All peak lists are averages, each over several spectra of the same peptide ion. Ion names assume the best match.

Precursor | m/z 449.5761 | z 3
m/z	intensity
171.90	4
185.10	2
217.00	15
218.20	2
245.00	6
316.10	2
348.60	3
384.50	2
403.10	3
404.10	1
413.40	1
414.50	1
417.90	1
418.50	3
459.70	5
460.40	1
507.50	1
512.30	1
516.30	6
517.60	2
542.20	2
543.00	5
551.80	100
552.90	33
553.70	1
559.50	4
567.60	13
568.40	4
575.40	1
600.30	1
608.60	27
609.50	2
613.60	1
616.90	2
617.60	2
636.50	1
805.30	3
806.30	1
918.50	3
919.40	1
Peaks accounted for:
551.80  y10 2+
608.60  y11 2+
217.00  a2
516.30  y9 2+
245.00  b2
459.70  y8 2+
918.50  y8
403.10  y7 2+
805.30  y7
316.10  b3
542.20  b5
806.30  y7 iso1
919.40  y8 iso1
Peptide matches: {"MIAILTEHYAGK": 0.99}
Modifications: none; Explained intensity: 65%; Bonds covered: 5 of 11; Protein match: Threonine--tRNA ligase, cytoplasmic (ths1, P87144); Taxon: Schizosaccharomyces pombe; Stretches of unproven order: T6-K12

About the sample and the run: organism=Schizosaccharomyces pombe. Acquired with CID fragmentation. MS2 resolution: low (0.5 m/z tolerance).